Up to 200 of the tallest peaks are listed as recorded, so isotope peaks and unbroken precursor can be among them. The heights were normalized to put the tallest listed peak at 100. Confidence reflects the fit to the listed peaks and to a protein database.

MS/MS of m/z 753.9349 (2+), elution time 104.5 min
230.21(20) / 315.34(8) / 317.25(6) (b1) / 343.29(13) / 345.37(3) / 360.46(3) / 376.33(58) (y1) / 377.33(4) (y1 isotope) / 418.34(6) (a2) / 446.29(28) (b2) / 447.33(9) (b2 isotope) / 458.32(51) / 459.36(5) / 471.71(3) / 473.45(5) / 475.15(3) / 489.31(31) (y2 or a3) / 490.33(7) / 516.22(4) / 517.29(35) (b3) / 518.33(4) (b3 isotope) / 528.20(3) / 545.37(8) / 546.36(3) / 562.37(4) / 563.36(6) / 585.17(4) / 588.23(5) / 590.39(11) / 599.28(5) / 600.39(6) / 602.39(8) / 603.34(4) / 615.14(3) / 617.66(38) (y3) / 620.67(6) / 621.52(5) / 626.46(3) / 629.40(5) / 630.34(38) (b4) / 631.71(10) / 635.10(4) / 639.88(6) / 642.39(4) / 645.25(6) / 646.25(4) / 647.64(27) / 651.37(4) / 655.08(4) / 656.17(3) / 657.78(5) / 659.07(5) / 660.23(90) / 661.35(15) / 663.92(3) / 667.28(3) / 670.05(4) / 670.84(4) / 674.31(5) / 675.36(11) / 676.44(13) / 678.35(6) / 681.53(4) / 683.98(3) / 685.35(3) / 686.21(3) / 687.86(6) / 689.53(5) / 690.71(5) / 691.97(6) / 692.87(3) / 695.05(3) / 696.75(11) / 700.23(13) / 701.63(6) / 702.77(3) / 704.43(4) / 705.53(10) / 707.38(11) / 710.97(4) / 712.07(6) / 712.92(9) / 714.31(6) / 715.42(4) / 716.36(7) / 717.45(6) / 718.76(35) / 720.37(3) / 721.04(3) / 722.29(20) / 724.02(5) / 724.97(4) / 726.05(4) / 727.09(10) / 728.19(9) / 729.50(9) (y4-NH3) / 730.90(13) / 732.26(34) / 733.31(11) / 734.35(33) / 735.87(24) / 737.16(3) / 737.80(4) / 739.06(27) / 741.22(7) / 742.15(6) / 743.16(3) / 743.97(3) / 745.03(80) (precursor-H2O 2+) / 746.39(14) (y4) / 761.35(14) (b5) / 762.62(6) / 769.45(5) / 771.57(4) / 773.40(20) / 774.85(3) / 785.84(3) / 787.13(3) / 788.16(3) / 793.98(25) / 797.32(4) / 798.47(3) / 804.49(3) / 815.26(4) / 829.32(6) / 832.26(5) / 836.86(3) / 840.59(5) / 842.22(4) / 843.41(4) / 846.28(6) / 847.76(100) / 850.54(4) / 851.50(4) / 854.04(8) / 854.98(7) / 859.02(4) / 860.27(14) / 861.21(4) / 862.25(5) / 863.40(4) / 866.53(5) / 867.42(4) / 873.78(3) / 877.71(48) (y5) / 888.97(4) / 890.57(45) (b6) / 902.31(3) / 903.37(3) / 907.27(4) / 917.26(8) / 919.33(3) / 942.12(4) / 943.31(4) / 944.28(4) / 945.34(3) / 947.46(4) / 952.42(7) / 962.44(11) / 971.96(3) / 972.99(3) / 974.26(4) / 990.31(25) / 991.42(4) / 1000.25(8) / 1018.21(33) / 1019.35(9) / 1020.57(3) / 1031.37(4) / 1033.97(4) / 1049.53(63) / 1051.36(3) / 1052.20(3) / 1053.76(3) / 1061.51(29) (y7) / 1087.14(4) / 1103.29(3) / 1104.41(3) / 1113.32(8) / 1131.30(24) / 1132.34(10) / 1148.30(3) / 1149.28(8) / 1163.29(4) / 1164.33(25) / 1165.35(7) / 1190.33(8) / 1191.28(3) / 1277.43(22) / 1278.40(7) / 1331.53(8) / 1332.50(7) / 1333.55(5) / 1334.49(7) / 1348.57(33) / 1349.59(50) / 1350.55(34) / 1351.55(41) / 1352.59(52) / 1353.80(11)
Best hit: [+229.1629]-SEAIMEQLK[+229.1629] - 0.99
Formula: C60[13C]8H117N13[15N]2O20S | Intensity explained: 22% | Bonds covered: 7 of 8 | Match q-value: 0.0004 | Taxon: Homo sapiens | Observed mass: 1505.855 Da

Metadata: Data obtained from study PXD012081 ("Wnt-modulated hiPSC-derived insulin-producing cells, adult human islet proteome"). Sample origin: Homo sapiens. The sample: run type: fraction series; material: hiPSC-derived pancreatic endocrine cells and adult pancreatic islets (mixed in TMT pool); extract: basic pH reversed-phase peptide fraction. Protein cleavage by trypsin. Setup: Orbitrap Fusion, CID. Fragment m/z values are accurate only to about 0.5.